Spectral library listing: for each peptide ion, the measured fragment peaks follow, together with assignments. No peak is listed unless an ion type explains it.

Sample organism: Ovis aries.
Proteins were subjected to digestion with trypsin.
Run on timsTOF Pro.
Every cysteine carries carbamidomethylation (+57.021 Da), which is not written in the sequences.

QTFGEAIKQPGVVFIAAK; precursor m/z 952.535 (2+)
944.025(100) (precursor-NH3(2+))
901.552(33) (y_9)
289.186(26) (y_3)
549.336(26) (y_5)
1157.701(24) (y_11)
1029.602(21) (y_10)
747.364(20) (b_7)
402.270(18) (y_4)
943.547(16) (precursor-H2O(2+))
545.229(15) (b_5-H2O)
563.253(13) (b_5)
888.523(12) (y_17(2+))
669.865(11) (b_13-NH3(2+))
617.252(11) (b_6-NH3)
879.984(11) (y_17-NH3(2+))
1615.906(11) (b_15)
835.458(10) (b_16-NH3(2+))
764.443(9) (y_15(2+))
628.835(9) (b_12(2+))
Match confidence: 99%

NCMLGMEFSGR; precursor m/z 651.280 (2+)
783.345(100) (y_7)
406.121(45) (b_3)
896.433(45) (y_8)
466.237(23) (y_4)
878.412(18) (y_8-H2O)
595.283(14) (y_5)
389.098(11) (b_3-NH3)
576.226(7) (b_5)
879.400(7) (y_8-NH3)
Match confidence: 99%